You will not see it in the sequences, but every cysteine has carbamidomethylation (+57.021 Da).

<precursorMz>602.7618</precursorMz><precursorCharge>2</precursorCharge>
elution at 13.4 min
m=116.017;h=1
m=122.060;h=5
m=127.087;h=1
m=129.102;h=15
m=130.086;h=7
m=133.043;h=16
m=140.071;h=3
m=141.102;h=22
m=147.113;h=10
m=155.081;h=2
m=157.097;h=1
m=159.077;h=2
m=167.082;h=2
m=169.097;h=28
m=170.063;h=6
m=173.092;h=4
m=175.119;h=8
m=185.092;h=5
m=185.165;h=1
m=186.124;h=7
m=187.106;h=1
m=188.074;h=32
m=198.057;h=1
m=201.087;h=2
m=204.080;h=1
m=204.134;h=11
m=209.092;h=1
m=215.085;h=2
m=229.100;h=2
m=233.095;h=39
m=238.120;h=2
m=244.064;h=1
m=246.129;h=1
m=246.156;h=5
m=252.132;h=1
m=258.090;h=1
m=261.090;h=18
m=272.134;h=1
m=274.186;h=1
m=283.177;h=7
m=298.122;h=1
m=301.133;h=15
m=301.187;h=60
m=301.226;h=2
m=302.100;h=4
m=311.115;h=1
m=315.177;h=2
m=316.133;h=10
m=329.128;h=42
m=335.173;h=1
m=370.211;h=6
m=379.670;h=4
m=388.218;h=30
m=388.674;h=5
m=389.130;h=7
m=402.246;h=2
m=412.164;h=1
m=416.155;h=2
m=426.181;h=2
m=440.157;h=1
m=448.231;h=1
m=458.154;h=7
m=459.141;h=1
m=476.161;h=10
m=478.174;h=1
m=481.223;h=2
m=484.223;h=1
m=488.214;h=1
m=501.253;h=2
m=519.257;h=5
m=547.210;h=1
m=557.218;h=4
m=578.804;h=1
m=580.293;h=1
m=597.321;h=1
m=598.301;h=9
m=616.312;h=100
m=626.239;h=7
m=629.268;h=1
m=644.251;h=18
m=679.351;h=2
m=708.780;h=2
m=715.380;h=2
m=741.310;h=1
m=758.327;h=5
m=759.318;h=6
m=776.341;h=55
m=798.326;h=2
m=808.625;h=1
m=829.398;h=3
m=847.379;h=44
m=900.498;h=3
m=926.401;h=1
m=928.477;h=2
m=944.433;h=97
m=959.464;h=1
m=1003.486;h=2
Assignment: MEPACPMSPGK [99%]
Error: +0.3 ppm
Bond coverage: 9 of 10
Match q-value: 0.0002
Protein's organism: Apis mellifera
Peak assignments: 147.113 y1; 204.134 y2; 301.187 y3; 388.218 y4; 519.257 y5; 616.312 y6; 776.341 y7; 388.674 y7(2+); 847.379 y8; 944.433 y9; 261.090 b2; 129.102 y1-18; 130.086 y1-17; 186.124 y2-18; 187.106 y2-17; 283.177 y3-18; 370.211 y4-18; 501.253 y5-18; 598.301 y6-18; 758.327 y7-18; 759.318 y7-17; 379.670 y7-18(2+); 233.095 a2; 127.087 int PG-28; 141.102 int PA-28; 155.081 int PG; 157.097 int SP-28; 167.082 int SP-18; 169.097 int PA; 185.092 int SP; 229.100 int PM; 258.090 int CP; 298.122 int PMS-18; 316.133 int PMS; 329.128 int PAC; 389.130 int CPM; 426.181 int PACP; 476.161 int CPMS; 557.218 int PACPM; 644.251 int PACPMS; 133.043 immonium C(cam)

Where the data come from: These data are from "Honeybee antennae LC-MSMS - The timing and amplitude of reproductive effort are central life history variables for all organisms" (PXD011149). The origin of the sample is Apis mellifera. The study asks why honey bees selected for royal jelly production raise far more queens, focusing on sensory differences in nurse bees. Antennal proteomes of nurse bees from unselected Italian bees and royal jelly bees (3 colonies each) were compared by label-free quantification. The protease used was trypsin. Measured on Q Exactive.